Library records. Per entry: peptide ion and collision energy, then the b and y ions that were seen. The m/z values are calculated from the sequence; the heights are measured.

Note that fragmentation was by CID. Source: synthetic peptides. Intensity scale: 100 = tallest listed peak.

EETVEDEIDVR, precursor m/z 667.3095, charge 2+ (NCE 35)
259.092 = 4 b2
274.187 = 18 y2
360.140 = 3 b3
389.214 = 32 y3
459.209 = 5 b4
487.743 = 4 y8 2+
502.298 = 20 y4
538.267 = 13 y9 2+
588.251 = 7 b5
602.788 = 5 y10 2+
631.341 = 24 y5
703.278 = 3 b6
746.368 = 53 y6
832.321 = 3 b7
875.411 = 100 y7
945.405 = 6 b8
974.479 = 16 y8
1060.432 = 9 b9
1075.527 = 19 y9
1159.500 = 3 b10

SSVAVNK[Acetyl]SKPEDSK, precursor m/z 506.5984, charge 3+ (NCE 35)
147.113 = 1 y1
175.071 = 7 b2
234.145 = 12 y2
274.140 = 7 b3
288.137 = 1 y5 2+
345.177 = 8 b4
395.701 = 2 y7 2+
408.217 = 1 b8 2+
444.245 = 10 b5
472.264 = 18 b9 2+
478.214 = 3 y4
480.753 = 2 y8 2+
537.775 = 12 y9 2+
575.267 = 26 y5
587.309 = 29 y10 2+
622.828 = 100 y11 2+
642.825 = 5 b12 2+
672.362 = 66 y12 2+
703.362 = 3 y6
715.878 = 3 y13 2+
728.394 = 1 b7
815.426 = 2 b8
943.521 = 3 b9

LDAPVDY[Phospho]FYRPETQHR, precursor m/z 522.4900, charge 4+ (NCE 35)
229.118 = 12 b2
271.146 = 1 y4 2+
300.155 = 4 b3
312.178 = 1 y2
384.193 = 1 y6 2+
411.876 = 1 y9 3+
462.244 = 4 y7 2+
492.886 = 8 y10 3+
496.277 = 2 b5
531.228 = 2 y11 3+
543.776 = 7 y8 2+
564.251 = 9 y12 3+
596.602 = 100 y13 3+
611.304 = 1 b6
617.310 = 2 y9 2+
620.281 = 86 y14 3+
658.623 = 8 y15 3+
660.787 = 1 b10 2+
738.825 = 4 y10 2+
767.379 = 2 y6
796.338 = 7 y11 2+
894.399 = 2 y13 2+

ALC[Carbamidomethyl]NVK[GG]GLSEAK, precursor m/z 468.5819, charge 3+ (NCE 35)
147.113 = 1 y1
185.128 = 10 b2
218.150 = 8 y2
274.158 = 1 y5 2+
345.159 = 5 b3
347.193 = 3 y3
400.708 = 17 b6 2+
423.738 = 50 y7 2+
429.219 = 5 b7 2+
434.225 = 18 y4
459.202 = 11 b4
485.761 = 3 b8 2+
530.293 = 7 y9 2+
547.309 = 7 y5
558.270 = 23 b5
593.798 = 4 b10 2+
604.330 = 62 y6
610.309 = 100 y10 2+
629.316 = 5 b11 2+
666.851 = 6 y11 2+
846.468 = 1 y7

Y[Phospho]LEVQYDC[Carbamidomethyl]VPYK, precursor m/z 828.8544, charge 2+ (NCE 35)
310.176 = 6 y2
357.121 = 61 b2
407.229 = 73 y3
486.164 = 15 b3
506.297 = 10 y4
536.742 = 3 y8 2+
585.232 = 32 b4
586.276 = 8 y9 2+
650.798 = 9 y10 2+
666.328 = 14 y5
707.340 = 7 y11 2+
713.291 = 30 b5
781.355 = 44 y6
876.354 = 24 b6
944.418 = 77 y7
991.381 = 10 b7
1072.477 = 100 y8
1151.411 = 11 b8
1171.545 = 55 y9
1250.480 = 89 b9
1300.588 = 19 y10
1347.533 = 2 b10
1413.672 = 1 y11
1510.596 = 8 b11

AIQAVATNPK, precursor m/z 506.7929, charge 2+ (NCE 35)
185.128 = 9 b2
244.166 = 20 y2
313.187 = 27 b3
358.208 = 52 y3
384.224 = 29 b4
414.732 = 100 y8 2+
459.256 = 44 y4
471.274 = 3 y9 2+
483.293 = 62 b5
530.293 = 81 y5
554.330 = 38 b6
629.362 = 34 y6
655.377 = 48 b7
700.399 = 55 y7
769.420 = 17 b8
828.457 = 25 y8
866.473 = 1 b9

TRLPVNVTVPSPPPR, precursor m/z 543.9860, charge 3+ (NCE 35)
185.116 = 2 y3 2+
233.642 = 5 y4 2+
284.184 = 5 b5 2+
325.685 = 41 y6 2+
369.224 = 1 y3
375.219 = 3 y7 2+
390.740 = 2 b7 2+
425.743 = 2 y8 2+
441.264 = 5 b8 2+
466.277 = 8 y4
468.293 = 2 b4
490.798 = 47 b9 2+
532.298 = 2 y10 2+
553.309 = 2 y5
582.840 = 3 b11 2+
650.362 = 100 y6
749.430 = 2 y7
850.478 = 1 y8
881.520 = 3 b8
980.589 = 17 b9

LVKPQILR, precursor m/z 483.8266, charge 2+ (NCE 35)
175.119 = 6 y1
213.160 = 4 b2
288.203 = 12 y2
313.703 = 3 y5 2+
341.255 = 3 b3
377.750 = 92 y6 2+
396.771 = 2 b7 2+
401.287 = 2 y3
427.285 = 11 y7 2+
438.307 = 2 b4
529.346 = 1 y4
626.398 = 100 y5
679.450 = 4 b6
754.493 = 17 y6
792.534 = 4 b7
853.562 = 1 y7